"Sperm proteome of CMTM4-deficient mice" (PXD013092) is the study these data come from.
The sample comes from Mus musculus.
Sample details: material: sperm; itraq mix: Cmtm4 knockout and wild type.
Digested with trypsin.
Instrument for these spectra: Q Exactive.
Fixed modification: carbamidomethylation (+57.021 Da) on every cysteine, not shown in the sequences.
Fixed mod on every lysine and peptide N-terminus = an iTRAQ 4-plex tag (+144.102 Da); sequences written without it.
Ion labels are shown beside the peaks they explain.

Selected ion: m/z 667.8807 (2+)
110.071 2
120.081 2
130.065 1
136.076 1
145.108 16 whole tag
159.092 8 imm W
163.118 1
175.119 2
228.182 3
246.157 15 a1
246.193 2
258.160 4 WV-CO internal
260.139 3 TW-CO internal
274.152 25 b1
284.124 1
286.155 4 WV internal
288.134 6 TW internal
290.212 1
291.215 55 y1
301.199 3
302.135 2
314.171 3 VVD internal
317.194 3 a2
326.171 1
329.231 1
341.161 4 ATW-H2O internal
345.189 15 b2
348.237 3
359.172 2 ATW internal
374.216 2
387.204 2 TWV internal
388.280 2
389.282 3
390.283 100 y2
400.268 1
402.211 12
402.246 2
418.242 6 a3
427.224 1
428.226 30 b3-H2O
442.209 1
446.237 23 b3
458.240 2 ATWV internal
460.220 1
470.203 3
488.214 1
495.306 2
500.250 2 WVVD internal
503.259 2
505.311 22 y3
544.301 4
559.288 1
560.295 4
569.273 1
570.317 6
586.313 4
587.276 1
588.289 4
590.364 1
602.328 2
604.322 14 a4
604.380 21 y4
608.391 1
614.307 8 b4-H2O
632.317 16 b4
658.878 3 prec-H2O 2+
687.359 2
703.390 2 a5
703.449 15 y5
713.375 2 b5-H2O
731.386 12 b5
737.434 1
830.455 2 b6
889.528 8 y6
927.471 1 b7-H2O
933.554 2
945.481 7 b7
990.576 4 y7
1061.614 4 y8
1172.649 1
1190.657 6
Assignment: EATWVVDVK
Reliability: very high, 99%
Modified residues: only the fixed ones; Calculated monoisotopic mass: 1333.7485 Da; Neutral mass: 1333.747 Da